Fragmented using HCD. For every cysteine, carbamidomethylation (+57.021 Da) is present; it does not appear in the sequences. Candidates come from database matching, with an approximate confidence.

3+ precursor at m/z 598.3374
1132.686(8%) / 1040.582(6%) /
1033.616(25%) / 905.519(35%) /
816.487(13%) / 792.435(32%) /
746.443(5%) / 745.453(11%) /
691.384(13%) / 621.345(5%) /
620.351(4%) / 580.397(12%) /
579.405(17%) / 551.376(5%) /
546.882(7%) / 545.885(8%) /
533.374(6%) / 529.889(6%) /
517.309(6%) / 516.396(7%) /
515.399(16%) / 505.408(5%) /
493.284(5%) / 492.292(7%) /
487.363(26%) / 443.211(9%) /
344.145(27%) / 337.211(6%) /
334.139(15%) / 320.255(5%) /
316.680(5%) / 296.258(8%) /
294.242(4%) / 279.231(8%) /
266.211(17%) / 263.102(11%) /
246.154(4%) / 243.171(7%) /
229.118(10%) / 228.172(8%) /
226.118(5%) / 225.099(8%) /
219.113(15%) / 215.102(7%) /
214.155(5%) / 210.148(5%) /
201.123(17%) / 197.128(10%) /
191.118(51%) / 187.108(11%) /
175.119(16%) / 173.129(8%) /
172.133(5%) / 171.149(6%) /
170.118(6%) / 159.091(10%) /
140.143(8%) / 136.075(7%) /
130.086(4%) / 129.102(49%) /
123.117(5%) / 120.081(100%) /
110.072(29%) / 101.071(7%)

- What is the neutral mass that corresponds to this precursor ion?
  1791.990 Da, obtained as 3 × (m/z − 1.00728).

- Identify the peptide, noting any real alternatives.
  AFDLDVVKLTAQFVAR (0.99)

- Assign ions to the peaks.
  175.119 [y1] | 246.154 [y2] | 492.292 [y4] | 620.351 [y5] | 691.384 [y6] | 792.435 [y7] | 905.519 [y8] | 1033.616 [y9] | 517.309 [y9^2+] | 1132.686 [y10] | 219.113 [b2] | 334.139 [b3] | 191.118 [a2] | 187.108 [internal DV-28] | 201.123 [internal DL-28] | 215.102 [internal DV] | 228.172 [internal VK] | 229.118 [internal DL] | 263.102 [internal FD] | 344.145 [internal DLD] | 443.211 [internal DLDV] | 101.071 [imm(Q)] | 120.081 [imm(F)]

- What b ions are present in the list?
  b2 and b3.

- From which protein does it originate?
  Splicing factor 3A subunit 1 (SF3A1, Q15459), residues 161 to 176.

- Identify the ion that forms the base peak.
  For m/z 120.081, the assignment is imm(F): the immonium ion of phenylalanine.